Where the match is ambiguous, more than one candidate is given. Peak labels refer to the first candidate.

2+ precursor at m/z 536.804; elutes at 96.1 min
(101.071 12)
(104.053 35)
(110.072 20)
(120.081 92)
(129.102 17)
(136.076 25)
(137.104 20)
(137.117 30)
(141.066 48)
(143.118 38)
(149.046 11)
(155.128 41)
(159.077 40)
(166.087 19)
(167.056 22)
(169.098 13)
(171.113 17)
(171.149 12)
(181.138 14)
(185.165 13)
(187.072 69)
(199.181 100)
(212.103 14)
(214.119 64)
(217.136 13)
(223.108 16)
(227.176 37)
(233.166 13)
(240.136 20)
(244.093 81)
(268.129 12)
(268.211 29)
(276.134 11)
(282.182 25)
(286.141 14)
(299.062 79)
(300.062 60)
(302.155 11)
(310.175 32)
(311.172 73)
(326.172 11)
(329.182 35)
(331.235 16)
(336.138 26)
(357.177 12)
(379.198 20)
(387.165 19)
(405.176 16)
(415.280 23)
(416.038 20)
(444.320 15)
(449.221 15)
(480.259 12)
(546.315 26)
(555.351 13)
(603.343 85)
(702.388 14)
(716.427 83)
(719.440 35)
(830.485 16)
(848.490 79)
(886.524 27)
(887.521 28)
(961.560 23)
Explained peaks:
mz,ion
155.128,y1
268.211,y2
415.280,y3
603.343,y5
716.427,y6
187.072,b2
244.093,b3
357.177,b4
137.117,y1-H2O
159.077,a2
329.182,a4
286.141,int DGL
302.155,int LGM
336.138,int GMF
449.221,int LGMF
104.053,immonium M
120.081,immonium F
Top hit: ADGLLGMFLK[+8.0142] (90%)
Modified residues: a heavy SILAC label on K10; Elemental formula: C43[13C]6H81N9[15N]2O13S; Bond coverage: 7 of 9; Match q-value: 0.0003; Organism: Homo sapiens; Precursor neutral mass: 1071.593 Da

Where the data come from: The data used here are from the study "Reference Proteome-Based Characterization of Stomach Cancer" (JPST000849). Sample origin: Homo sapiens. Enzymatic digestion was performed using trypsin. Instrument = Q Exactive; fragmentation = HCD.